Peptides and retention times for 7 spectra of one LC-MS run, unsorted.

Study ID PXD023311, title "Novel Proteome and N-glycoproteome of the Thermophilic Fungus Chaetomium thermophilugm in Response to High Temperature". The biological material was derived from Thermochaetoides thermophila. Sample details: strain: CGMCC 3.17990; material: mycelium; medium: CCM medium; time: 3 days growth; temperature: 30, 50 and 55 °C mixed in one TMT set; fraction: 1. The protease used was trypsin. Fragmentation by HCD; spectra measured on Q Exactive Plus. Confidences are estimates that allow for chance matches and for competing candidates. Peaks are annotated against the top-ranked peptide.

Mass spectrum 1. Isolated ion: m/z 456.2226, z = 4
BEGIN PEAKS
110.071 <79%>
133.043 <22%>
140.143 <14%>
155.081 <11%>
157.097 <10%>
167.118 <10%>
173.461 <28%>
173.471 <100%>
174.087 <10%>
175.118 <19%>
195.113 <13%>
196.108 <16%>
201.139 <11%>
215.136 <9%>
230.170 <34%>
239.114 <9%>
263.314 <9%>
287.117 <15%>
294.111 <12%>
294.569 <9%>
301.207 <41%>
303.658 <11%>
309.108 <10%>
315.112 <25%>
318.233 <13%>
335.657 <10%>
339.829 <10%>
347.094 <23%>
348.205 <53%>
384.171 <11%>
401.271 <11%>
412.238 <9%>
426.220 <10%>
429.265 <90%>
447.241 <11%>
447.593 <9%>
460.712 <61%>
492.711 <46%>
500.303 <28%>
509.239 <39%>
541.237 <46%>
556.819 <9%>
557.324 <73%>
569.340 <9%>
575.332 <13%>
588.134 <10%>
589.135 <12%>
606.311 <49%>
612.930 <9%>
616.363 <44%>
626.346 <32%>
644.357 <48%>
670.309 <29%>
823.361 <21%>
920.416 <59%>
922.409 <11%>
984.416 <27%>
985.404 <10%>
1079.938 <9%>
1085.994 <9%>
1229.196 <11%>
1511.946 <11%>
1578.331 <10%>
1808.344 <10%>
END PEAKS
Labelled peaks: 175.118 is y1 +R, 426.220 is y3 +HN, 670.309 is y5 +PM[+15.9949], 335.657 is y5^2, 984.416 is y8 +PGC[+57.0215], 492.711 is y8^2, 541.237 is y9^2 +P, 301.207 is b1 +[+229.1629]-A, 429.265 is b2 +Q, 500.303 is b3 +A, 557.324 is b4 +G, 644.357 is b5 +S, 606.311 is y5-CH4SO, 303.658 is y5-CH4SO^2, 823.361 is y7-CH4SO, 920.416 is y8-CH4SO, 460.712 is y8-CH4SO^2, 509.239 is y9-CH4SO^2, 412.238 is b2-NH3, 626.346 is b5-H2O, 401.271 is a2, 616.363 is a5, 315.112 is internal-PGC[+57.0215], 110.071 is Imm-H, 133.043 is Imm-C(cam), 230.170 is whole tag
Candidate peptides:
#1 [+229.1629]-AQAGSPPPGC[+57.0215]PM[+15.9949]HNR (prob. 0.99)
Retention time: 9.1 min

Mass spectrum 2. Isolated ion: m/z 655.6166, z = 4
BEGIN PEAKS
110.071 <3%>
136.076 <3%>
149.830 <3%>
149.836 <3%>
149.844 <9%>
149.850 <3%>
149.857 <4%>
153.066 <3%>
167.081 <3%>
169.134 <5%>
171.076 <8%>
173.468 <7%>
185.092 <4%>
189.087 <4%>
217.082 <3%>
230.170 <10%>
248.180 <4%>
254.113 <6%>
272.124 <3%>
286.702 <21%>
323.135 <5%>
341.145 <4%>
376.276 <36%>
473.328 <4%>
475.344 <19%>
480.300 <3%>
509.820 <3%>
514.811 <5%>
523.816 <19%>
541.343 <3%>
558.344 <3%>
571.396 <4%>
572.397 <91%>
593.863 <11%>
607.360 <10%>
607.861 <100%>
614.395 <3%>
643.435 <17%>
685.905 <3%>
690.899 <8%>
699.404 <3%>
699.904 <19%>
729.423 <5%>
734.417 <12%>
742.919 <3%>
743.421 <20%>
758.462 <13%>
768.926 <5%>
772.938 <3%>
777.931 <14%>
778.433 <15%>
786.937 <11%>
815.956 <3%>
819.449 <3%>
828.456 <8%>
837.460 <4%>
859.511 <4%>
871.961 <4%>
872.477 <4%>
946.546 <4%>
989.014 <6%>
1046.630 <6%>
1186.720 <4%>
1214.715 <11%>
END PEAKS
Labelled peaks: 376.276 is y1 +K[+229.1629], 475.344 is y2 +V, 572.397 is y3 +P, 286.702 is y3^2, 643.435 is y4 +A, 758.462 is y5 +D, 859.511 is y6 +T, 946.546 is y7 +S, 480.300 is b5^2, 1046.630 is b6 +S, 523.816 is b6^2, 1214.715 is b8 +PA, 607.861 is b8^2, 699.904 is b10^2 +PS, 743.421 is b11^2 +S, 786.937 is b12^2 +S, 837.460 is b13^2 +T, 989.014 is b16^2 +STD, 514.811 is b6-H2O^2, 690.899 is b10-H2O^2, 734.417 is b11-H2O^2, 777.931 is b12-H2O^2, 828.456 is b13-H2O^2, 1186.720 is a8, 167.081 is internal-SP-H2O, 171.076 is internal-ST-H2O, 185.092 is internal-SP, 189.087 is internal-ST, 217.082 is internal-TD, 254.113 is internal-SPS-H2O, 272.124 is internal-SPS, 230.170 is whole tag, 778.433 is b12-H2O^2 iso1
Candidate peptides:
#1 [+229.1629]-TK[+229.1629]SPSSPAPSSSTSTDAPVK[+229.1629] (prob. 0.99)
Retention time: 16.1 min

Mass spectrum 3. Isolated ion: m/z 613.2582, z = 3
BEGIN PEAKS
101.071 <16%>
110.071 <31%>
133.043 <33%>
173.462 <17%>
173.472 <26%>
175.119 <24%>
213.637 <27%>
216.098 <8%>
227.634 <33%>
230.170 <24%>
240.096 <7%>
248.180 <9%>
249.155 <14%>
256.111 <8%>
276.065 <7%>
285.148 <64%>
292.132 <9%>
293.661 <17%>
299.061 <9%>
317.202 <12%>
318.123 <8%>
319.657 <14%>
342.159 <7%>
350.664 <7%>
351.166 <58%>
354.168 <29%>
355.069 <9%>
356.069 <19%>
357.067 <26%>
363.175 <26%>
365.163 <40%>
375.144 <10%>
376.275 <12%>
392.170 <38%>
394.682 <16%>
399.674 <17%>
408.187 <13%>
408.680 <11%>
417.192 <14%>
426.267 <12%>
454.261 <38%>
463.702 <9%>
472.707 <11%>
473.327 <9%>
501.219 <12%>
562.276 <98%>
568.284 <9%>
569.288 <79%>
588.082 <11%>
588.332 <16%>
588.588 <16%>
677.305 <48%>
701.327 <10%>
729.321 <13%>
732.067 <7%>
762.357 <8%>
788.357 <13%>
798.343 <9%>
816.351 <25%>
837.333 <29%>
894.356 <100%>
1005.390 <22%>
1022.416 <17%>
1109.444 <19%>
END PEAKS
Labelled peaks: 175.119 is y1 +R, 392.170 is y3 +GC[+57.0215], 562.276 is y5 +GL, 677.305 is y6 +D, 837.333 is y7 +C[+57.0215], 894.356 is y8 +G, 1022.416 is y9 +Q, 1109.444 is y10 +S, 317.202 is b1 +[+229.1629]-S, 454.261 is b2 +H, 227.634 is b2^2, 569.288 is b3 +D, 285.148 is b3^2, 729.321 is b4 +C[+57.0215], 365.163 is b4^2, 816.351 is b5 +S, 408.680 is b5^2, 472.707 is b6^2 +Q, 501.219 is b7^2 +G, 318.123 is y2-NH3, 375.144 is y3-NH3, 1005.390 is y9-NH3, 798.343 is b5-H2O, 399.674 is b5-H2O^2, 463.702 is b6-H2O^2, 426.267 is a2, 701.327 is a4, 788.357 is a5, 216.098 is internal-SQ, 276.065 is internal-DC[+57.0215], 101.071 is Imm-Q, 110.071 is Imm-H, 133.043 is Imm-C(cam), 230.170 is whole tag
Candidate peptides:
#1 [+229.1629]-SHDC[+57.0215]SQGC[+57.0215]DGLGC[+57.0215]R (prob. 0.99)
Retention time: 10.9 min

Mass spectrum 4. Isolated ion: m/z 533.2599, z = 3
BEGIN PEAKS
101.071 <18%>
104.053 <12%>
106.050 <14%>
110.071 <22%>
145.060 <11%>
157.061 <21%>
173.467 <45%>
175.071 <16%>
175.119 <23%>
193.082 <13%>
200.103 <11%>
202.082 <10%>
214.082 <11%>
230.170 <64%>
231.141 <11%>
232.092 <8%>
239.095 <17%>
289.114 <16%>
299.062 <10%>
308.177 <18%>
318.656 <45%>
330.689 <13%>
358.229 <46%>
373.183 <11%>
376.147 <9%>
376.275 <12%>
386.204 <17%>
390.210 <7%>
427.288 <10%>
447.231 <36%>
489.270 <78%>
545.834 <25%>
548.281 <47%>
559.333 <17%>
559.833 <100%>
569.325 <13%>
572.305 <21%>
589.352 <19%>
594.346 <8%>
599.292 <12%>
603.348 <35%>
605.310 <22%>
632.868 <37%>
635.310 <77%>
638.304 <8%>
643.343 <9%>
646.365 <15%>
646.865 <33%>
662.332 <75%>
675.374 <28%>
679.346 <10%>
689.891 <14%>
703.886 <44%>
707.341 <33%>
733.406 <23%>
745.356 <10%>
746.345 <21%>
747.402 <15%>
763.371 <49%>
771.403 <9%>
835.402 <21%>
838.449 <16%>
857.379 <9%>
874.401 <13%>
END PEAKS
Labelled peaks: 175.119 is y1 +R, 390.210 is y4 +SGA, 447.231 is y5 +G, 548.281 is y6 +T, 635.310 is y7 +S, 763.371 is y8 +Q, 358.229 is b1 +[+229.1629]-Q, 489.270 is b2 +M, 707.341 is b4 +M[+15.9949]A, 835.402 is b5 +Q, 373.183 is y4-NH3, 745.356 is y8-H2O, 746.345 is y8-NH3, 874.401 is y9-NH3, 572.305 is b3-CH4SO, 643.343 is b4-CH4SO, 771.403 is b5-CH4SO, 679.346 is a4, 202.082 is internal-GSG, 101.071 is Imm-Q, 104.053 is Imm-M, 230.170 is whole tag
Candidate peptides:
#1 [+229.1629]-QMM[+15.9949]AQQSTGSGAR (prob. 0.98)
Retention time: 10.4 min

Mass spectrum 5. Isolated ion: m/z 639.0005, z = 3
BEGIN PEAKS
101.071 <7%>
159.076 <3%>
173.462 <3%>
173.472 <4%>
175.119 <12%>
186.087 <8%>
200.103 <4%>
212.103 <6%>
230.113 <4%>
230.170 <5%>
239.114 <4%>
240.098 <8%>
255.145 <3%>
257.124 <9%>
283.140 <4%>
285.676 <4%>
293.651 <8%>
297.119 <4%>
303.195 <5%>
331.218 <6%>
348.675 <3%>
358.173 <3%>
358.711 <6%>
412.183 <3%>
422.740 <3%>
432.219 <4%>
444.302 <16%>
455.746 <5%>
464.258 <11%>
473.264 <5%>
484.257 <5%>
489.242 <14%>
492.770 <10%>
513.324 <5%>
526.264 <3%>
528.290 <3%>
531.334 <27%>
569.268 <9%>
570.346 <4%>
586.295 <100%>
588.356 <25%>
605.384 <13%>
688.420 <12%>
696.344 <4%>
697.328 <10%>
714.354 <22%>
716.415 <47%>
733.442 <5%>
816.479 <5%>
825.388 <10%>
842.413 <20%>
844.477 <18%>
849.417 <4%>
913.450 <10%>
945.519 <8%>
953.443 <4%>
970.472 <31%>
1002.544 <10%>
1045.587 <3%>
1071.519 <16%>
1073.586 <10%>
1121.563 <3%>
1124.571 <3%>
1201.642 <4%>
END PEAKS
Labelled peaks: 175.119 is y1 +R, 432.219 is y4 +GAE, 489.242 is y5 +G, 586.295 is y6 +P, 293.651 is y6^2, 714.354 is y7 +Q, 842.413 is y8 +Q, 913.450 is y9 +A, 970.472 is y10 +G, 1071.519 is y11 +T, 331.218 is b1 +[+229.1629]-T, 444.302 is b2 +L, 531.334 is b3 +S, 588.356 is b4 +G, 716.415 is b5 +Q, 844.477 is b6 +Q, 945.519 is b7 +T, 1002.544 is b8 +G, 1073.586 is b9 +A, 1201.642 is b10 +Q, 358.173 is y3-NH3, 569.268 is y6-NH3, 696.344 is y7-H2O, 697.328 is y7-NH3, 348.675 is y7-H2O^2, 825.388 is y8-NH3, 953.443 is y10-NH3, 513.324 is b3-H2O, 570.346 is b4-H2O, 688.420 is a5, 816.479 is a6, 1045.587 is a9, 159.076 is internal-TG, 186.087 is internal-GQ, 200.103 is internal-AQ, 212.103 is internal-PGG, 230.113 is internal-QT, 257.124 is internal-QQ, 283.140 is internal-QPG, 412.183 is internal-PGGAE, 101.071 is Imm-Q, 230.170 is whole tag
Candidate peptides:
#1 [+229.1629]-TLSGQQTGAQQPGGAER (prob. 0.99)
Retention time: 13.6 min

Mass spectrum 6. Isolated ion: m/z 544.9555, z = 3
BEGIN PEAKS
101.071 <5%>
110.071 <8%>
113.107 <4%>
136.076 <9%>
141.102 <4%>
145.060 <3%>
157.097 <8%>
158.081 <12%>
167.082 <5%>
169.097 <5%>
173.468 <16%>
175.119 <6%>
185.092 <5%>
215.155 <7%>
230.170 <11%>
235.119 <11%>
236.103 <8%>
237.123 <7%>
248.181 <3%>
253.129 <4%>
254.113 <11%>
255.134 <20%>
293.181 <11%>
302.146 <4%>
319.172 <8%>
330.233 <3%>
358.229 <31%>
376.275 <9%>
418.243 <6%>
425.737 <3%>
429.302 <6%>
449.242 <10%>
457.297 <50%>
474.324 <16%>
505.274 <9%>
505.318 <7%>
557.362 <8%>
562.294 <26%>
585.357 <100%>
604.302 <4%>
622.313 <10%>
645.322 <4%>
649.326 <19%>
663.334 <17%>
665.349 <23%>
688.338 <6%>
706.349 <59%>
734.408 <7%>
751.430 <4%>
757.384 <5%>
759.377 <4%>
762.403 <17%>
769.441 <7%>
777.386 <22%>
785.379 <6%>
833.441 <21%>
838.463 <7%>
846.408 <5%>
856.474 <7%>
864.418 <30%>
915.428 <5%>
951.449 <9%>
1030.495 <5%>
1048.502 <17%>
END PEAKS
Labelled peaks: 175.119 is y1 +R, 319.172 is y3 +SG, 418.243 is y4 +V, 505.274 is y5 +S, 562.294 is y6 +G, 649.326 is y7 +S, 706.349 is y8 +G, 777.386 is y9 +A, 864.418 is y10 +S, 951.449 is y11 +S, 1048.502 is y12 +P, 358.229 is b1 +[+229.1629]-Q, 457.297 is b2 +V, 585.357 is b3 +Q, 769.441 is b5 +PS, 856.474 is b6 +S, 302.146 is y3-NH3, 688.338 is y8-H2O, 759.377 is y9-H2O, 846.408 is y10-H2O, 1030.495 is y12-H2O, 751.430 is b5-H2O, 838.463 is b6-H2O, 330.233 is a1, 429.302 is a2, 557.362 is a3, 145.060 is internal-GS, 157.097 is internal-PS-CO, 167.082 is internal-PS-H2O, 185.092 is internal-PS, 101.071 is Imm-Q, 230.170 is whole tag
Candidate peptides:
#1 [+229.1629]-QVQPSSAGSGSVSGR (prob. 0.99)
Retention time: 12.2 min

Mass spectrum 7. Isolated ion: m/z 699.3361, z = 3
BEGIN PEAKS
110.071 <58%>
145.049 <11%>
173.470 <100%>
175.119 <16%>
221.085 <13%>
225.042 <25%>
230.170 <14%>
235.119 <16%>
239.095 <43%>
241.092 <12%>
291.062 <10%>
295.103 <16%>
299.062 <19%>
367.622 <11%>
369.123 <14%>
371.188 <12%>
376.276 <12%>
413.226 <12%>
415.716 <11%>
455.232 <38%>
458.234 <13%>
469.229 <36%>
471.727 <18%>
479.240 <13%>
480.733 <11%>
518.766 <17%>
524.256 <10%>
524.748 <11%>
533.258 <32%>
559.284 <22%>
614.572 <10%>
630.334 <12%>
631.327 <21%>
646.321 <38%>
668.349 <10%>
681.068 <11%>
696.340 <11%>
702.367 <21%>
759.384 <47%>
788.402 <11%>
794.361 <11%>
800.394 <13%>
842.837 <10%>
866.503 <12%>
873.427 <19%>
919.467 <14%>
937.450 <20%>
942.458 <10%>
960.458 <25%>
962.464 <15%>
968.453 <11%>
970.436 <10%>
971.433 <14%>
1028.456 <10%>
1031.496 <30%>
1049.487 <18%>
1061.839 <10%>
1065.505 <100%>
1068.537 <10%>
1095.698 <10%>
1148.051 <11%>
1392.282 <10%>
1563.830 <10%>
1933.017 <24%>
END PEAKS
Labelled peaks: 175.119 is y1 +R, 458.234 is y4 +GPE, 559.284 is y5 +T, 696.340 is y6 +H, 968.453 is y9 +SNA, 1065.505 is y10 +P, 533.258 is y10^2, 631.327 is b4, 702.367 is b5 +A, 759.384 is b6 +G, 873.427 is b7 +N, 960.458 is b8 +S, 1031.496 is b9 +A, 524.256 is y10-H2O^2, 524.748 is y10-NH3^2, 942.458 is b8-H2O, 110.071 is Imm-H, 230.170 is whole tag
Candidate peptides:
#1 [+229.1629]-TNEGAGNSAPSNAHTGPER (prob. 0.99)
Retention time: 9.1 min